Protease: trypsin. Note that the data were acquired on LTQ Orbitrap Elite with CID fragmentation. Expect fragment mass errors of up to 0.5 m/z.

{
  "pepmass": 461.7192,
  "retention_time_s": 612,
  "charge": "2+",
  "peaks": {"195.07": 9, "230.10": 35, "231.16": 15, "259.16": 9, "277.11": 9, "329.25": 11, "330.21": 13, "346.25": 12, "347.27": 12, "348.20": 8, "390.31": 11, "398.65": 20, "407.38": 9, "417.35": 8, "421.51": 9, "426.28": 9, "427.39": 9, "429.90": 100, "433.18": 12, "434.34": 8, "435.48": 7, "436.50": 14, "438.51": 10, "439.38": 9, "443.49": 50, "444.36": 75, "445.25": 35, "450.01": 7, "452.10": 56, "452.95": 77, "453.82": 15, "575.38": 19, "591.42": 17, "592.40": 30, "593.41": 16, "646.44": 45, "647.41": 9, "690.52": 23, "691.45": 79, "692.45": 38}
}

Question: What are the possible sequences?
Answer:
1. M(+15.99)EANNSIK (99%)

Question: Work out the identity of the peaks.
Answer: 259.16 -> b2-18, 277.11 -> b2, 329.25 -> y3-18, 330.21 -> b3-18 or y3-17, 347.27 -> y3, 452.95 -> precursor-18^2, 575.38 -> y5, 646.44 -> y6, 647.41 -> y6 isotope

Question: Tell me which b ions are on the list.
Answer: b2.

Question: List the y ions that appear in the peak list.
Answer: y3, y5 and y6.

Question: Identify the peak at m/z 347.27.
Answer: For m/z 347.27, the assignment is y3: the last 3 residues (SIK), charge 1+.